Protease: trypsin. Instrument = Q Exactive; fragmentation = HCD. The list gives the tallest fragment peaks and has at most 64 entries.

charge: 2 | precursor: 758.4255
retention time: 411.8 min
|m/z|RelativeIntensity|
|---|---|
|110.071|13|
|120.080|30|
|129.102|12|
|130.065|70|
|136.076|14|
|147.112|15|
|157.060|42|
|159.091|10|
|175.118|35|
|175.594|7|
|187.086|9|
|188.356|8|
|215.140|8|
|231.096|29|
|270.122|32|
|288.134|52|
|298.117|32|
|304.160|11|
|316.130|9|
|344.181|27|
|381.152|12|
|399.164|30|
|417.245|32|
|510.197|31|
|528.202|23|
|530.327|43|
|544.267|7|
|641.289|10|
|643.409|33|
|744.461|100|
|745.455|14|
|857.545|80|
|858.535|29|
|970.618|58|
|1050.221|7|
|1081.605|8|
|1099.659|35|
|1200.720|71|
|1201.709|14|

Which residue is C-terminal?
Arginine [R].

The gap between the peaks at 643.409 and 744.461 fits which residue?
Gap of 101.052 observed, consistent with residue mass 101.048 for threonine (T).

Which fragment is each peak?
175.118 y1+ +R
304.160 y2+ +E
417.245 y3+ +I
530.327 y4+ +L
643.409 y5+ +I
744.461 y6+ +T
857.545 y7+ +L
970.618 y8+ +L
1099.659 y9+ +E
1200.720 y10+ +T
316.130 b2+ +EW
298.117 b2-H2O+
399.164 b3-H2O+
528.202 b4-H2O+
641.289 b5-H2O+
1081.605 b9-H2O+
288.134 a2+
215.140 internal LT
231.096 internal TE
344.181 internal TEL
159.091 imm(W)

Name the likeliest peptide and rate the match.
EWTELLTILIER 99%

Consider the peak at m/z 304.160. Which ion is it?
m/z 304.160: y2+, the last 2 residues (ER), charge 1+.

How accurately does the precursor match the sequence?
We calculate m/z 758.4245, so the error is +1.3 ppm.

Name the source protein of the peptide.
6-phosphofructokinase (TRIADDRAFT_28803, B3S470, Trichoplax adhaerens), residues 140 to 151.